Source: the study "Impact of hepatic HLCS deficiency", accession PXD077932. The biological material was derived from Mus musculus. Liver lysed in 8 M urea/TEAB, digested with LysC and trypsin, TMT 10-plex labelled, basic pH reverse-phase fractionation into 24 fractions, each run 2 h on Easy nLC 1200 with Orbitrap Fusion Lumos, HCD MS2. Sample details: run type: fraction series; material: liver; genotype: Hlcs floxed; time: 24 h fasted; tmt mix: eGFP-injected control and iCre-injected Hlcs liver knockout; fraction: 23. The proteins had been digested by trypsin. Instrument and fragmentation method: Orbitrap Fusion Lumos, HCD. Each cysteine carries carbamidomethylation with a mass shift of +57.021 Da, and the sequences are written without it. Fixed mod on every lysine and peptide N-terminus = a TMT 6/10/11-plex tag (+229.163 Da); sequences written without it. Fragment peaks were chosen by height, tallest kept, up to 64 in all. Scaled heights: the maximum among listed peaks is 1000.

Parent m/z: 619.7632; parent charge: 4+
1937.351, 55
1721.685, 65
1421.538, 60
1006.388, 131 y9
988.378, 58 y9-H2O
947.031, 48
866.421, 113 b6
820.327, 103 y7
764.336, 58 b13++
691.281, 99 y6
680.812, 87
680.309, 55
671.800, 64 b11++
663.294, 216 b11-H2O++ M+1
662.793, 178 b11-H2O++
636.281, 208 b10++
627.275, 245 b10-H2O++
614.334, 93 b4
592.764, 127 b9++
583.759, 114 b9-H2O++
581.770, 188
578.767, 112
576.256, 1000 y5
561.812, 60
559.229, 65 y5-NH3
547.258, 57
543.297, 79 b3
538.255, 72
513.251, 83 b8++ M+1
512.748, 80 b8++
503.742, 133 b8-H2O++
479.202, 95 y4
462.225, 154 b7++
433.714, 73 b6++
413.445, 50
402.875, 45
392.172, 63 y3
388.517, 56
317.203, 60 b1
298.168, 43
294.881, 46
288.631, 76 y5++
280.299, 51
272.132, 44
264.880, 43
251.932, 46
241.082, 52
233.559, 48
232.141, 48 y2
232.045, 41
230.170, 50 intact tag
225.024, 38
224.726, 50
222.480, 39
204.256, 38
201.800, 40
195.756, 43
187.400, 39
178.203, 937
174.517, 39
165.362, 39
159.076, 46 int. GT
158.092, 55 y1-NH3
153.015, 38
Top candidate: SPEAHDGTCSAQGEEDPSCGR
Probability correct: 0.99
Mods: only the fixed ones | Chemical formula: C93[13C]4H151N30[15N]O41S2 | Precursor error: +0.3 ppm | Bonds covered: 17 of 20 | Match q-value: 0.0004 | Protein match: Thioredoxin domain-containing protein 15 (Txndc15, Q6P6J9) | Position in protein: 92-112 | Protein's organism: Mus musculus